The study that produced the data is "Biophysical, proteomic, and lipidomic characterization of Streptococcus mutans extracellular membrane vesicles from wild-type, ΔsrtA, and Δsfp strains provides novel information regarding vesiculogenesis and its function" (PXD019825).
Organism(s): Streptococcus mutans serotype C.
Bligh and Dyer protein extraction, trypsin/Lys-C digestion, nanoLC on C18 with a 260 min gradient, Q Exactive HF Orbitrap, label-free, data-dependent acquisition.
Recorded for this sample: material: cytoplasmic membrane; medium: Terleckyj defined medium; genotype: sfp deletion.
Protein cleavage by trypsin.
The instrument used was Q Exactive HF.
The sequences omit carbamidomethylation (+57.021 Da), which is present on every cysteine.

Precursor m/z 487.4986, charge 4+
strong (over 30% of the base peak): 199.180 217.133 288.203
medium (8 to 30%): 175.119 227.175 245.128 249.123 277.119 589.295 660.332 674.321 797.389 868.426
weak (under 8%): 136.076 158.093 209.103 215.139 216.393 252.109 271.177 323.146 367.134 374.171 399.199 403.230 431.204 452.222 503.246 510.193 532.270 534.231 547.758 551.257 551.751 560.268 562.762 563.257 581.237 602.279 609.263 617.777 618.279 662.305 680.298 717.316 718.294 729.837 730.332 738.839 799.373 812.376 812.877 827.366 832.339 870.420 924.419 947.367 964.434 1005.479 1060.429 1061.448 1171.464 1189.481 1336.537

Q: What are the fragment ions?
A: 175.119 = y1; 288.203 = y2; 403.230 = y3; 532.270 = y4; 589.295 = y5; 660.332 = y6; 797.389 = y7; 399.199 = y7^2; 868.426 = y8; 1005.479 = y9; 503.246 = y9^2; 560.268 = y10^2; 617.777 = y11^2; 674.321 = y12^2; 738.839 = y13^2; 812.376 = y14^2; 227.175 = b2; 158.093 = y1-17; 271.177 = y2-17; 551.257 = y10-18^2; 551.751 = y10-17^2; 609.263 = y11-17^2; 729.837 = y13-18^2; 730.332 = y13-17^2; 199.180 = a2; 209.103 = int(HA); 217.133 = int(PF-28); 245.128 = int(PF); 249.123 = int(FE-28); 252.109 = int(NH); 277.119 = int(FE); 323.146 = int(NHA); 367.134 = int(DNH); 374.171 = int(PFE); 602.279 = int(PFELD); 812.877 = y14^2 M+1

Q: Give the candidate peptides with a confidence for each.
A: LLPFELDNHAHAGEDIR [high, 99%]

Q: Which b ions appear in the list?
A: b2.

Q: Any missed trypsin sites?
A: Missed sites: 0.